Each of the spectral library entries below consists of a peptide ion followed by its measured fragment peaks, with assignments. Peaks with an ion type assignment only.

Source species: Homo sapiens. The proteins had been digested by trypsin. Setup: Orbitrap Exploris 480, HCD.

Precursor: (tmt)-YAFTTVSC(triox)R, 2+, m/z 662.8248
112.087 (3) (immonium R-17)
120.081 (5) (immonium F)
136.076 (4) (immonium Y)
158.092 (4) (y_1-17)
175.119 (100) (y_1)
230.170 (60) (intact tag)
326.113 (19) (y_2)
365.238 (10) (a_1)
393.234 (15) (b_1)
413.145 (22) (y_3)
436.277 (4) (a_2)
464.270 (18) (b_2)
512.214 (4) (y_4)
583.346 (5) (a_3)
611.340 (14) (b_3)
694.380 (5) (b_4-18)
712.386 (16) (b_4)
785.442 (5) (a_5)
795.423 (12) (b_5-18)
813.435 (15) (b_5)
894.495 (4) (b_6-18)
912.506 (5) (b_6)
999.536 (7) (b_7)
Certainty: probable, 90%

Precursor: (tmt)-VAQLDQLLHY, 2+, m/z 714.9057
110.071 (100) (immonium H)
136.076 (15) (immonium Y)
230.170 (70) (intact tag)
301.130 (9) (y_2-18)
301.243 (10) (a_1)
319.140 (46) (y_2)
329.238 (11) (b_1)
400.279 (9) (b_2)
528.335 (23) (b_3)
641.419 (12) (b_4)
756.443 (44) (b_5)
884.504 (48) (b_6)
997.583 (20) (b_7)
Certainty: secure, 99%

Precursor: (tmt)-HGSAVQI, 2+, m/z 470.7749
110.071 (40) (immonium H)
132.102 (6) (y_1)
230.170 (39) (intact tag)
242.151 (32) (y_2-18)
243.134 (15) (y_2-17)
282.658 (11) (b_4-18(2+))
291.664 (17) (b_4(2+))
367.229 (11) (b_1)
424.251 (5) (b_2)
483.289 (7) (a_3)
493.276 (10) (b_3-18)
511.281 (39) (b_3)
554.325 (20) (a_4)
564.309 (8) (b_4-18)
582.319 (100) (b_4)
653.393 (17) (a_5)
681.388 (33) (b_5)
809.450 (6) (b_6)
Certainty: secure, 99%

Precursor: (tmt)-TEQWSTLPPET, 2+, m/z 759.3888
159.091 (14) (immonium W)
230.170 (100) (intact tag)
231.097 (11) (y_2-18)
324.159 (11) (internal PPE)
328.150 (10) (y_3-18)
331.221 (7) (b_1)
346.161 (38) (y_3)
443.214 (100) (y_4)
460.261 (15) (b_2)
588.317 (41) (b_3)
746.406 (6) (a_4)
774.401 (15) (b_4)
843.423 (8) (b_5-18)
861.427 (28) (b_5)
934.486 (14) (a_6)
944.470 (28) (b_6-18)
962.478 (33) (b_6)
1057.543 (6) (b_7-18)
1075.567 (8) (b_7)
Certainty: secure, 99%